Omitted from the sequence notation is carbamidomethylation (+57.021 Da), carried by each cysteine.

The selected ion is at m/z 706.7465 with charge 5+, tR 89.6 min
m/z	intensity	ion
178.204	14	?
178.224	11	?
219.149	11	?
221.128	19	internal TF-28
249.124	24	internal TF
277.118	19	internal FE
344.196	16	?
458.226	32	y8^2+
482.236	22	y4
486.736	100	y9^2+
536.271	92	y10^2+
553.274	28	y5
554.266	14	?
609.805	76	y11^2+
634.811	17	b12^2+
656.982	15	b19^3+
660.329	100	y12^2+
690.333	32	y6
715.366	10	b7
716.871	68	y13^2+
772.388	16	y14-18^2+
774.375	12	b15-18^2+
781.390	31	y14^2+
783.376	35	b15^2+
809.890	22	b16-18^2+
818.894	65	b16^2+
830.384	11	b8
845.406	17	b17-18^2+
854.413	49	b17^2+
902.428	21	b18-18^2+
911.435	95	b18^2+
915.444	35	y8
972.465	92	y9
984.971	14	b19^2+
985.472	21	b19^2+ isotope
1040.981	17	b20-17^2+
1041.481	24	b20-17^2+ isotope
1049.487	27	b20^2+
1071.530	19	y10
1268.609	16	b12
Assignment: EGETKAVDTVHTPEAAANFELTFVGPQHAGSYR
Probability: 0.99
Could also be: nothing close
PTMs: none
Elemental formula: C155H233N43O52
Backbone bonds with an ion: 17 of 32
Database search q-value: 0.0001
Observed mass: 3528.696 Da

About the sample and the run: In terms of species, the sample is from Macaca mulatta. Sample details: material: depleted plasma; health: cortical injury of primary motor cortex; time: 14 days after injury (before second infusion). Digestion was done with trypsin. How were the spectra acquired? On Orbitrap Fusion Lumos, using HCD.